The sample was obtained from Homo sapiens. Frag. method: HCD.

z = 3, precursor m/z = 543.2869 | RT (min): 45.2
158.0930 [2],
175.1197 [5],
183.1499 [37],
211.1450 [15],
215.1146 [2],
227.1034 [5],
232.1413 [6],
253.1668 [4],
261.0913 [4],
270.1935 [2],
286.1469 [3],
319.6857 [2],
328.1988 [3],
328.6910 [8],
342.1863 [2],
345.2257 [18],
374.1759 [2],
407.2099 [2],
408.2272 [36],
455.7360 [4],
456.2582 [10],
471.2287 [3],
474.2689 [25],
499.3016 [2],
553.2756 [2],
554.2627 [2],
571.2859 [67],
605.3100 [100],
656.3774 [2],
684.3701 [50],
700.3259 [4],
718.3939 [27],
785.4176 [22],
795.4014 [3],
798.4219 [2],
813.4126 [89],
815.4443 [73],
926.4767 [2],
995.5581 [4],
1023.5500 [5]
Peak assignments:
mz,ion
605.3100,y5
815.4443,y7
183.1499,int. PI-CO
408.2272,y7^2
718.3939,y6
474.2689,y4
345.2257,y3
211.1450,int. PI
456.2582,y4-H2O
232.1413,y2
227.1034,int. EP
175.1197,y1
261.0913,int. ME
455.7360,b8^2
471.2287,int. EPIM
328.1988,y3-NH3
342.1863,int. PIM
798.4219,y7-NH3
374.1759,int. IME
926.4767,y8-H2O
158.0930,y1-NH3
215.1146,y2-NH3
Likeliest peptide: (+42.01)-VKADDLEPIMELGR (90%)
Modifications: acetylation on the N-terminus
Elemental formula: C70H118N18O24S
Theoretical neutral mass: 1626.8287 Da
Precursor error: +6.2 ppm
Bond coverage: 7 of 13
Observed mass: 1626.839 Da